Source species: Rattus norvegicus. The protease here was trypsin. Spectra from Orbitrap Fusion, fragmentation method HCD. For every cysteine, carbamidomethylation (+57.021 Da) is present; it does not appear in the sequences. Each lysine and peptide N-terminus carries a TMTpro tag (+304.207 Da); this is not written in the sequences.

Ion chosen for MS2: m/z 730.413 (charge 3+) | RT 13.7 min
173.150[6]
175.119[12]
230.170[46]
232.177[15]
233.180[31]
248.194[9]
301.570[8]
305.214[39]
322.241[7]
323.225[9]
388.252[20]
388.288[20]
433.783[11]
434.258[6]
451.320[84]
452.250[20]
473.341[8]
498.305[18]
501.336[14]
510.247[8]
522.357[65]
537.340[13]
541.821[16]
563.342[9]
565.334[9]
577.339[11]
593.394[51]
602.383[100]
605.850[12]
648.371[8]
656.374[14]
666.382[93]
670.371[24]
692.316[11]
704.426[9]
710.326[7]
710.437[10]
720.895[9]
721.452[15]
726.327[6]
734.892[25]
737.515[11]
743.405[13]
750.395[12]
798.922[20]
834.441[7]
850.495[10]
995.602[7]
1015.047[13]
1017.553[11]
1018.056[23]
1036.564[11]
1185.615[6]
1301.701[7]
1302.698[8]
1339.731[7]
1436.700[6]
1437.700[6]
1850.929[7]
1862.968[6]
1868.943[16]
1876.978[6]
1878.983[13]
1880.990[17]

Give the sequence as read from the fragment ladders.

In neutral form, the 3+ precursor at m/z 730.413 has a mass of 2188.217 Da.

Reading from the C-terminal end, the y series starts at water plus a proton (19.018):
y1 451.320: +432.302 = K(+304.21)
y2 522.357: +71.037 = A
y3 593.394: +71.037 = A
y4 721.452: +128.058 = Q
y5 850.495: +129.043 = E
y ion 1036.564: +186.069 = a gap that may be W, or A + D, or E + G (this step gives no order)
How far from the last y ion to MH+? 1152.66 = an unassigned stretch

b ions read from the N-terminal end; the starting point is a proton (1.007):
b1 737.515: +736.508 = K(+304.21) with the terminal +304.21
b3 995.602: +258.087 = perhaps E + E
b ion 1339.731: +344.129 = an unassigned stretch

b 995.602 plus y 1036.564 differs from the neutral mass plus two protons by 158.07 = a gap that may be A + S, or G + T (this step gives no order)

From these steps alone: K<258.087><158.07><186.069>EQAAK.

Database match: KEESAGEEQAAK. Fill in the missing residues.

EE weighs 258.085, for the gap of 258.087.
SA weighs 158.069, for the gap of 158.07.
GE weighs 186.064, for the gap of 186.069.
The whole peptide comes to 2188.216 Da, against 2188.217 measured.

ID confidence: 0.99
Fragment ions:
451.320 y1+
522.357 y2+
593.394 y3+
721.452 y4+
850.495 y5+
1036.564 y7+
737.515 b1+
433.783 b2++
995.602 b3+
498.305 b3++
541.821 b4++
577.339 b5++
605.850 b6++
1339.731 b7+
670.371 b7++
734.892 b8++
798.922 b9++
834.441 b10++
704.426 y4-NH3+
305.214 tag ion